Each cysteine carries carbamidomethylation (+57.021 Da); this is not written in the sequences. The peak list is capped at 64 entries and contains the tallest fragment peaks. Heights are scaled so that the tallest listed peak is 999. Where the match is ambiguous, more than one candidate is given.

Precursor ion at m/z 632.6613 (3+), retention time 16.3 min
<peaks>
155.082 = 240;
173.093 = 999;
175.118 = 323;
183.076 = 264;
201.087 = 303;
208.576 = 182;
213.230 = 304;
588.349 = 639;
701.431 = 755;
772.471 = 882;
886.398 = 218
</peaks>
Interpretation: EASGNGVRDTHALSQVVR [highly likely]
Modifications: none
Molecular formula: C77H130N28O28
Order taken from the database: E1-A2, S3-D9, T10-H11, S14-V17
Peak assignments:
175.118 y1
588.349 y5
701.431 y6
772.471 y7
201.087 b2
886.398 b9
183.076 b2-H2O
173.093 a2

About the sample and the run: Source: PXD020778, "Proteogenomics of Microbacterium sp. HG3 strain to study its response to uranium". Sample from Microbacterium sp. Sample details: strain: HG3. Digestion was done with trypsin. MS instrument: Q Exactive HF.